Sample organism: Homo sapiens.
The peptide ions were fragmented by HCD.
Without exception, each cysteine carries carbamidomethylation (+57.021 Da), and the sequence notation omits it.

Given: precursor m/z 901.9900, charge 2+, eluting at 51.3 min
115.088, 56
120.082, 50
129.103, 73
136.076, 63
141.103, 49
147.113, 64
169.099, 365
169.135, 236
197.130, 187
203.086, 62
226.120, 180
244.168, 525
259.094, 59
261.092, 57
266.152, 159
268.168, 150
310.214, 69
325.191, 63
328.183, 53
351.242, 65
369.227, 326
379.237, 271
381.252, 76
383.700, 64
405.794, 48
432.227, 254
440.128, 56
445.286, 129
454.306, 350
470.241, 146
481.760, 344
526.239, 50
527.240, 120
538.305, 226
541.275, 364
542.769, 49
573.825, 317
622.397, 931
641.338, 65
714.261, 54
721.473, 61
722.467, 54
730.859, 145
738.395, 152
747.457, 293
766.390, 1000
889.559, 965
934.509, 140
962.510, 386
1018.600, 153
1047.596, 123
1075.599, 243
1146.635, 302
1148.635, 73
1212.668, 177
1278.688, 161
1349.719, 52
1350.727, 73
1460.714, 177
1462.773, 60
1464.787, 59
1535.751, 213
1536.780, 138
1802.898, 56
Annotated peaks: 147.113 (y1 +K), 244.168 (y2 +P), 454.306 (y4 +PL), 622.397 (y6 +PA), 721.473 (y7 +V), 889.559 (y9 +PA), 445.286 (y9(2+)), 1018.600 (y10 +E), 226.120 (b2 +QP), 325.191 (b3 +V), 129.103 (y1-18), 266.152 (internal PAP), 268.168 (internal PAV), 310.214 (internal PVI), 379.237 (internal PAPL), 381.252 (internal PVIA)
Rank 1: QPVIAM(+15.99)EEPAVPAPLPK
How sure: 90%
Elemental formula: C82H135N19O24S; Calculated mass: 1801.9648 Da; Error: +0.4 ppm; Bonds covered: 9 of 16; Taxon: Homo sapiens; Observed mass: 1801.965 Da